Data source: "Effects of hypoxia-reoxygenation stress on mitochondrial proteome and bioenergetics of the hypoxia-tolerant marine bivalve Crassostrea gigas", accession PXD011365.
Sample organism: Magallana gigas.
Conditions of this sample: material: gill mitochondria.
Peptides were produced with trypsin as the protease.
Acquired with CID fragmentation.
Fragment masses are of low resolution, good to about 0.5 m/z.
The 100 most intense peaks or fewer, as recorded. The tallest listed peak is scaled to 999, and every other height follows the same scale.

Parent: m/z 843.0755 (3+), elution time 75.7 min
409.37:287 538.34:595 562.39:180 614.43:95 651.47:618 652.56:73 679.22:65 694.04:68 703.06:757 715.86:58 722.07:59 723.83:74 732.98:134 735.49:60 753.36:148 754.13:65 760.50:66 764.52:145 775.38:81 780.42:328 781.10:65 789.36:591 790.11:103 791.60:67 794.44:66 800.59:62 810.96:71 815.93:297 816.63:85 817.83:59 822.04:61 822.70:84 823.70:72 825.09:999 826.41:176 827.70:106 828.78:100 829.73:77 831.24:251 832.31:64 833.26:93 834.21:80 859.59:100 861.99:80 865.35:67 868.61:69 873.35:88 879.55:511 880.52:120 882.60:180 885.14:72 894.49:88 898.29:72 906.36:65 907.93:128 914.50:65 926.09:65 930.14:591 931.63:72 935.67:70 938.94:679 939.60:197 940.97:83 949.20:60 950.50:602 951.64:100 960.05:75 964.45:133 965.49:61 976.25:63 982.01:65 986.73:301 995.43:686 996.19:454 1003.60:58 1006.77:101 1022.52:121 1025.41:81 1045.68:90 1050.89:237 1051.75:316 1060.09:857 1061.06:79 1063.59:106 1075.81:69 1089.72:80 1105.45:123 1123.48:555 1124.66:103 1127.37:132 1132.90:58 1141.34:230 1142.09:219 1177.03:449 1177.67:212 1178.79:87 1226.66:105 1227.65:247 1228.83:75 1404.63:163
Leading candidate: GAYHPSFVYTPEDIADIIEYAR
Probability correct: 99%
Formula: C117H167N27O36
Monoisotopic mass: 2526.2067 Da
Intensity explained: 62%
Backbone bonds with an ion: 12 of 21
Neutral mass: 2526.205 Da
Order not shown by the fragments: G1-F7, P11-D13, Y20-A21
Ions assigned:
- y3, 409.37
- y4, 538.34
- y5, 651.47
- y6, 764.52
- y7, 879.55
- y8, 950.50
- y9, 1063.59
- y12, 1404.63
- y12(2+), 703.06
- y13(2+), 753.36
- b7, 760.50
- b8, 859.59
- b9, 1022.52
- b10, 1123.48
- b10(2+), 562.39
- b13(2+), 732.98
- b14(2+), 789.36
- b15(2+), 825.09
- b16(2+), 882.60
- b17(2+), 938.94
- b18(2+), 995.43
- b19(2+), 1060.09
- b21(2+), 1177.03
- y9-H2O, 1045.68
- b14-H2O(2+), 780.42
- b15-H2O(2+), 815.93
- b17-H2O(2+), 930.14
- b18-H2O(2+), 986.73
- y5 iso1, 652.56
- y7 iso1, 880.52
- y8 iso1, 951.64
- b10 iso1, 1124.66